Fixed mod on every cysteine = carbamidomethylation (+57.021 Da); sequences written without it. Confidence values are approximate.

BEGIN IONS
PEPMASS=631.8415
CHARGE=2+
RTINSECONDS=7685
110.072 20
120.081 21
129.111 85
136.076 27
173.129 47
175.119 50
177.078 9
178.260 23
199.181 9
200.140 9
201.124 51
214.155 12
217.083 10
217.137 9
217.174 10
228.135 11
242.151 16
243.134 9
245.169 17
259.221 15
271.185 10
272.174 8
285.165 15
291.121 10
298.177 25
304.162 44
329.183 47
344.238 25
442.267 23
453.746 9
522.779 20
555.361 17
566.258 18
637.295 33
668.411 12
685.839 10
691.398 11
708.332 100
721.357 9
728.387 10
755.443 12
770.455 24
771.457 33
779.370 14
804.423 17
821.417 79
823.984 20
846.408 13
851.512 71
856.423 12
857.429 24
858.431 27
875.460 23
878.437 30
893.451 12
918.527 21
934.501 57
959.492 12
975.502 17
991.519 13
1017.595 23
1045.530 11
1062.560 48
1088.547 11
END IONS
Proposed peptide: TVQLIAAFDER (99%)
Mods: none; Intensity explained: 45%; Bonds covered: 8 of 10; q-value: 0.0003; From protein: Thymidine kinase (tdk, Q2K5N6); Species: Rhizobium etli; Observed mass: 1261.668 Da
Labelled peaks:
imm F 120.081
a2 173.129
y1 175.119
internal VQ-CO 200.140
b2 201.124
internal QL-CO 214.155
internal VQ 228.135
internal QL 242.151
y2 304.162
b3 329.183
b4 442.267
y9-H2O++ 522.779
y4 566.258
y5 637.295
y6 708.332
y7 821.417
y8 934.501
y9-NH3 1045.530
y9 1062.560

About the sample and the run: organism=Rhizobium etli CFN 42. Recorded for this sample: strain: CFN42; material: free-living cells; setting: free-living culture; time: 6 h growth; medium: minimal medium with ammonium chloride and succinate. Cleaved with trypsin. Mass spectrometer: LTQ. Fragmentation method: HCD.